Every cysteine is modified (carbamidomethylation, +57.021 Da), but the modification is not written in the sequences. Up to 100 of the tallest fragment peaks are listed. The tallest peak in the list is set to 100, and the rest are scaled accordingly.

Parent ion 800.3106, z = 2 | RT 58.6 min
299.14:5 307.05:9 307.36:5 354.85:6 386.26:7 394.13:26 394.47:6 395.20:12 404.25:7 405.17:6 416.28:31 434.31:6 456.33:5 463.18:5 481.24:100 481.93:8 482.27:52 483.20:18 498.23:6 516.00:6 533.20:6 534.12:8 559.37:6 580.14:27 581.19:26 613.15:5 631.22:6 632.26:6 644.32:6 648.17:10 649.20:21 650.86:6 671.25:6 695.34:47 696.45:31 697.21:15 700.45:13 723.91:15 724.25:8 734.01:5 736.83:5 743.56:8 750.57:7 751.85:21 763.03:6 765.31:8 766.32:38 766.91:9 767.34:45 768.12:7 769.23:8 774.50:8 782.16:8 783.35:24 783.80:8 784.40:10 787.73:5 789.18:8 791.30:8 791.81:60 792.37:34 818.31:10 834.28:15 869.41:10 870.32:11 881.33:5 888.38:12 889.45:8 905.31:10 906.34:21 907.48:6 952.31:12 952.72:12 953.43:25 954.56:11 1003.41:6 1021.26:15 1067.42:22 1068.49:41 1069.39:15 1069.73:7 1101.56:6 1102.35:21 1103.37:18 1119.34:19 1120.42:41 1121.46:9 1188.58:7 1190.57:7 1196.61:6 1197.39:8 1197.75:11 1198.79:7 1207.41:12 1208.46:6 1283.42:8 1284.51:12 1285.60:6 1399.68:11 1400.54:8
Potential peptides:
1. NSDSEDWADVSSCK	very strong, 99%
Mods: only the fixed ones | Calculated monoisotopic mass: 1598.6155 Da | Explained intensity: 33% | Bond coverage: 10 of 13 | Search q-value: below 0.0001 | Species: Prymnesium parvum | Order taken from the database: N1-D3, C13-K14
Assigned peaks:
| m/z | ion |
|---|---|
| 307.05 | y2 |
| 394.13 | y3 |
| 481.24 | y4 |
| 580.14 | y5 |
| 695.34 | y6 |
| 766.32 | y7 |
| 952.31 | y8 |
| 1067.42 | y9 |
| 1196.61 | y10 |
| 1283.42 | y11 |
| 404.25 | b4 |
| 533.20 | b5 |
| 648.17 | b6 |
| 834.28 | b7 |
| 905.31 | b8 |
| 1119.34 | b10 |
| 463.18 | y4-H2O |
| 299.14 | b3-H2O |
| 386.26 | b4-H2O |
| 516.00 | b5-NH3 |
| 631.22 | b6-NH3 |
| 888.38 | b8-NH3 |
| 1003.41 | b9-NH3 |
| 1102.35 | b10-NH3 |
| 791.30 | precursor-H2O++ |
| 889.45 | b8-NH3 iso1 |
| 1103.37 | b10-NH3 iso1 |

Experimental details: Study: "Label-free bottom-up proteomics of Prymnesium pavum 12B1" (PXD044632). The sample is from Prymnesium parvum. Conditions of this sample: strain: 12B1; material: lyophilized cell pellet; extract: tryptic peptides (urea/SDS lysate). The protease here was trypsin. Run on Orbitrap Fusion, fragmented with CID. Low-resolution MS/MS; allow 0.5 m/z on fragment masses.